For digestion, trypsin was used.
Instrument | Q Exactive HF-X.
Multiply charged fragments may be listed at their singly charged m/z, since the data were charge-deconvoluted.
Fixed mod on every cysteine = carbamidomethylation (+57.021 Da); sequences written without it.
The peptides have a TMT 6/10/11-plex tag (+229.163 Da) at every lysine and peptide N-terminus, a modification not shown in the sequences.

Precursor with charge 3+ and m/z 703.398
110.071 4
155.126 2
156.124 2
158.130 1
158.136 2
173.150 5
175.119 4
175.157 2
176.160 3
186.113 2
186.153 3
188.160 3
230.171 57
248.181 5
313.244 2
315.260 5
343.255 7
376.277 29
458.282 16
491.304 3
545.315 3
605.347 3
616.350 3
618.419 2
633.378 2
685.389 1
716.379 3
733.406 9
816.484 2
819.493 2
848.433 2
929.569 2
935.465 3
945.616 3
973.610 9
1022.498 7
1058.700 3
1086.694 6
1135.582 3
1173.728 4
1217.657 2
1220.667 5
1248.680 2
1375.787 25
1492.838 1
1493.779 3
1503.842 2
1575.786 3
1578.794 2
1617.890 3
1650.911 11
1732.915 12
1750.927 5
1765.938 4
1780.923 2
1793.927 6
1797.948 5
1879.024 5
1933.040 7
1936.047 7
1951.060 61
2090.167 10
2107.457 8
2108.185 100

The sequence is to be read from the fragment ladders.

Taking the precursor at m/z 703.398 with its charge of 3+, we get a neutral mass of 2107.172 Da.

Start at 19.018 (water plus a proton) and follow the y series from the C-terminus:
y1 376.277: +357.259 = K(+229.16)
y2 491.304: +115.027 = D
y3 605.347: +114.043 = N
y4 733.406: +128.059 = Q
y5 848.433: +115.027 = D
y6 935.465: +87.032 = S
y7 1022.498: +87.033 = S
y8 1135.582: +113.084 = L/I
y9 1492.838: +357.256 = K(+229.16)
y11 1650.911: +158.073 = a gap that could be A + S, or G + T
y12 1765.938: +115.027 = D
The last y ion falls 342.24 short of MH+, which corresponds to L/I with the terminal +229.16

The b series goes from the N-terminus, and its starting value is a proton (1.007):
b1 343.255: +342.248 = L/I with the terminal +229.16
b2 458.282: +115.027 = D
b3 545.315: +87.033 = S
b4 616.350: +71.035 = A
b5 973.610: +357.260 = K(+229.16)
b6 1086.694: +113.084 = L/I
b7 1173.728: +87.034 = S
b9 1375.787: +202.059 = a gap that could be A + M, or D + S
b10 1503.842: +128.055 = Q
b11 1617.890: +114.048 = N
b12 1732.915: +115.025 = D
Final b -> MH+ less water: 357.25 = K(+229.16)

The match is LDSAKLSSDQNDK (calculated mass 2107.173 Da). The masses do not tell L from I, so that choice is not read from the ladders.

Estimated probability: 99%
Matched peaks: [(376.28, "y1"), (491.30, "y2"), (605.35, "y3"), (733.41, "y4"), (848.43, "y5"), (935.47, "y6"), (1022.50, "y7"), (1135.58, "y8"), (1492.84, "y9"), (1650.91, "y11"), (1765.94, "y12"), (343.26, "b1"), (458.28, "b2"), (545.32, "b3"), (616.35, "b4"), (973.61, "b5"), (1086.69, "b6"), (1173.73, "b7"), (1375.79, "b9"), (1503.84, "b10"), (1617.89, "b11"), (1732.92, "b12"), (716.38, "y4-NH3"), (315.26, "a1"), (945.62, "a5"), (1058.70, "a6"), (2108.19, "p"), (230.17, "intact tag")]